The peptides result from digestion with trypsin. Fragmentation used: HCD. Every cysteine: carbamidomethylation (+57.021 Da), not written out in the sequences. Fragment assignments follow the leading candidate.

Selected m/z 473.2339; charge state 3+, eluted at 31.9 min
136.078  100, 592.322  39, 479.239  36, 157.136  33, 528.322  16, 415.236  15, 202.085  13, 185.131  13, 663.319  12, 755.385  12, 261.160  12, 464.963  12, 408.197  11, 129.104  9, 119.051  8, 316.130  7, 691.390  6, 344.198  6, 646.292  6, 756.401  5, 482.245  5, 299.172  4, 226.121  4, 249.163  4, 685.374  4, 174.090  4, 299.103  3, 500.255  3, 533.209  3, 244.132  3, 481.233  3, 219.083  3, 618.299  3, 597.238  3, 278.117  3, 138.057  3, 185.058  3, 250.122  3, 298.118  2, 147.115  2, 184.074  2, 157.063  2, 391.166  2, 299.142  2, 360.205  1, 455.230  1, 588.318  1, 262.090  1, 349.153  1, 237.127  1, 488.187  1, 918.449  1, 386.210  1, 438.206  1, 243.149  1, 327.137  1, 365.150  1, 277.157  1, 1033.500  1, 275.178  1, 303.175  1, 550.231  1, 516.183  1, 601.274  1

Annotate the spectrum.
136.078 imm. Y
592.322 y5
479.239 y4
157.136 a2
528.322 y5-CH4SO
415.236 y4-CH4SO
202.085 int. NS
185.131 b2
663.319 b6
755.385 y6
261.160 y2
408.197 y3
129.104 y1-H2O
316.130 int. NSN
691.390 y6-CH4SO
344.198 y3-CH4SO
646.292 b6-NH3
482.245 b5-H2O
299.172 b3
249.163 int. YL-CO
174.090 int. NS-CO
500.255 b5
244.132 y2-NH3
219.083 int. AM[Oxidation]
278.117 int. NY
250.122 int. NY-CO
298.118 int. NSN-H2O
147.115 y1
184.074 int. NS-H2O
391.166 y3-NH3
299.142 int. YY-CO
262.090 int. M[Oxidation]N
918.449 y7
386.210 b4
243.149 y2-H2O
327.137 int. YY
365.150 int. SNY
277.157 int. YL

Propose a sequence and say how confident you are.
1) AINSNYYLAM[Oxidation]NK, probability 0.99

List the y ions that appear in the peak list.
y1, y2, y3, y4, y5, y6 and y7.

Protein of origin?
Fibroblast growth factor 10 (FGF10, O15520), residues 125 to 136.

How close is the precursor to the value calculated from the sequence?
The m/z should be 473.2309 in theory, so the error is +6.4 ppm.

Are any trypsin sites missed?
No missed sites.